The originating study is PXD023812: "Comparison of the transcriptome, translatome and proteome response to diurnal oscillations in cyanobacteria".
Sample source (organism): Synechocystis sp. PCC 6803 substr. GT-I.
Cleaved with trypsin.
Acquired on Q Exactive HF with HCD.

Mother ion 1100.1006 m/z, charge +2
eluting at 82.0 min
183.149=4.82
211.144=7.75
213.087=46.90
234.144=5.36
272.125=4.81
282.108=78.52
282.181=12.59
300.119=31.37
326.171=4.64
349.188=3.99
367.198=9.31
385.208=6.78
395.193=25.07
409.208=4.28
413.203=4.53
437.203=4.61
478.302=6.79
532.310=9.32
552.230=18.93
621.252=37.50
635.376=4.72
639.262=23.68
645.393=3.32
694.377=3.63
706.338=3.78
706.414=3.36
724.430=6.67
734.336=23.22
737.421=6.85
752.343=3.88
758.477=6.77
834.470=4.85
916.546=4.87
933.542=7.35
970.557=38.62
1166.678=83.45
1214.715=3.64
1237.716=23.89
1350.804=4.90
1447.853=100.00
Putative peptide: [Gln->pyro-Glu]-QDLPDSLPLAPVPDLIAQVSK
Reliability: 0.98
Modified residues: cyclisation to pyroglutamate on the N-terminus
Calculated monoisotopic mass: 2198.1835 Da
Precursor error: +1.5 ppm
Protein match: Coenzyme A biosynthesis bifunctional protein CoaBC (coaBC, P73881)
Residues: 297-317
Organism: Synechocystis sp.
Identified fragments: 1447.853 is y14 | 1166.678 is y11 | 282.108 is int PDS-H2O | 213.087 is int PD | 970.557 is y9 | 621.252 is b6-H2O | 300.119 is int PDS | 1237.716 is y12 | 639.262 is b6 | 734.336 is b7-H2O | 552.230 is b5 | 282.181 is int PLA | 532.310 is y5 | 211.144 is int LP | 478.302 is int PLAPV | 758.477 is y7 | 724.430 is y14++ | 234.144 is y2 | 1350.804 is y13 | 183.149 is int LP-CO | 635.376 is int PVPDLI | 326.171 is int DLP | 437.203 is b4 | 413.203 is int LPDS | 409.208 is a4 | 752.343 is b7 | 645.393 is y6